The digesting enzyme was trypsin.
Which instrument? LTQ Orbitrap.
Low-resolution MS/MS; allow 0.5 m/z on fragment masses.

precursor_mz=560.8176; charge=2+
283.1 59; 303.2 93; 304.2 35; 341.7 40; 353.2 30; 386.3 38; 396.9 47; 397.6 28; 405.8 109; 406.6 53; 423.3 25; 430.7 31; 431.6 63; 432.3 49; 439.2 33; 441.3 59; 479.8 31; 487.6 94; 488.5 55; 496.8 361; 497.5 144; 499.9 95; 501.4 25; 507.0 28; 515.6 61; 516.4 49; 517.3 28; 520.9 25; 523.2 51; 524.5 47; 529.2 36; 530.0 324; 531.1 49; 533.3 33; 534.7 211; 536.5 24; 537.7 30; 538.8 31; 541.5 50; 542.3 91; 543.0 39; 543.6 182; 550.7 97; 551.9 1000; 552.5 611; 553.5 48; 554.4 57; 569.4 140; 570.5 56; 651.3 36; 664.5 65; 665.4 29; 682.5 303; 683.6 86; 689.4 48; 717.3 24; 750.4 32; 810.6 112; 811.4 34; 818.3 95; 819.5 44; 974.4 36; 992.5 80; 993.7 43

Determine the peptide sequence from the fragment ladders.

With a charge of 2+, the precursor at m/z 560.8176 amounts to 1119.621 Da as a neutral molecule.

y series (read from the C-terminus; start 19.018, water plus a proton):
y2 303.2: +284.2 = a gap, perhaps F + H, or H + M(+15.99), or K/Q + R
y4 569.4: +266.2 = a gap, perhaps E + H
y5 682.5: +113.1 = L/I
y6 810.6: +128.1 = K/Q
Remainder from the last y ion to MH+: 310.0 = a gap, perhaps F + Y, or M(+15.99) + Y

The b series goes from the N-terminus, and its starting value is a proton (1.007):
b ion 439.2: +438.2 = residues left unassigned
b ion 689.4: +250.2 = a gap, perhaps H + L/I, or S + Y
b ion 818.3: +128.9 = E
b ion 974.4: +156.1 = R
The gap from the last b ion to the whole peptide (MH+, less water) is 128.2, which corresponds to K/Q

b 689.4 plus y 569.4 differs from the neutral mass plus two protons by 137.2 = H

The steps fix [310.0](K/Q)LHER(K/Q), where a mass stands for residues that they leave open. I and L are not distinguished.

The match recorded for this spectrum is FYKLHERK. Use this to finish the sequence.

- FY: calculated 310.132, observed 310.0
Calculated mass 1119.619 Da; observed 1119.621 Da.

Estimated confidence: 99%
Peak labels:
283.1 a2
303.2 y2
405.8 y6^2
439.2 b3
487.6 y7^2
551.9 precursor-H2O^2
569.4 y4
570.5 y4 iso1
664.5 y5-H2O
682.5 y5
683.6 y5 iso1
689.4 b5
810.6 y6
811.4 y6 iso1
818.3 b6
974.4 b7